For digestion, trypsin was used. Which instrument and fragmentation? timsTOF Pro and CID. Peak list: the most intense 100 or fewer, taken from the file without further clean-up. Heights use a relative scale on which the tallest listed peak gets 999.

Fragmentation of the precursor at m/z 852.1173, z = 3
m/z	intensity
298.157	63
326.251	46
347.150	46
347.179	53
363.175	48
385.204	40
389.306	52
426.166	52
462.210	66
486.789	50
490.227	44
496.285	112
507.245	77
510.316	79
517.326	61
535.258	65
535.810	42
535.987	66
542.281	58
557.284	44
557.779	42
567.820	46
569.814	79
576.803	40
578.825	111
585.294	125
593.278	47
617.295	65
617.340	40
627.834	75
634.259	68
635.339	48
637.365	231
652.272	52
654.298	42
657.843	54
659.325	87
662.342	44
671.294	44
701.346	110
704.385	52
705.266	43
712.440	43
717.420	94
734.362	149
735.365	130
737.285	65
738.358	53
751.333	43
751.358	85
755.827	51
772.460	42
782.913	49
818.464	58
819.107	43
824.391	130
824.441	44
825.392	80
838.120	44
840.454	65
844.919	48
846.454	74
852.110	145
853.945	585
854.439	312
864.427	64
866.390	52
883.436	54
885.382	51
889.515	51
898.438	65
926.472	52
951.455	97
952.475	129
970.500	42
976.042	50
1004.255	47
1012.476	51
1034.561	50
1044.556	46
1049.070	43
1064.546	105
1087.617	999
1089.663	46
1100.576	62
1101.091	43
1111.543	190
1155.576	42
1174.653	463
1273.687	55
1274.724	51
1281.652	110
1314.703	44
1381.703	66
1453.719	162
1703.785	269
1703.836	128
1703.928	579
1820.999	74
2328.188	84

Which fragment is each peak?
517.326 is y4, 578.825 is y11-H2O^2, 637.365 is y12^2, 717.420 is y6, 734.362 is b6, 735.365 is b6 M+1, 782.913 is b14^2, 818.464 is y7, 819.107 is y22^3, 824.441 is b15-H2O^2, 846.454 is p-NH3^3, 889.515 is y8, 1012.476 is b8, 1049.070 is y19^2, 1087.617 is y10, 1111.543 is b9, 1155.576 is y21-NH3^2, 1174.653 is y11, 1273.687 is y12, 1281.652 is b11, 1820.999 is y17

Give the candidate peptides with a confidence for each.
{"VKETEFYDVLGVSPTATEAEIKK": 0.99}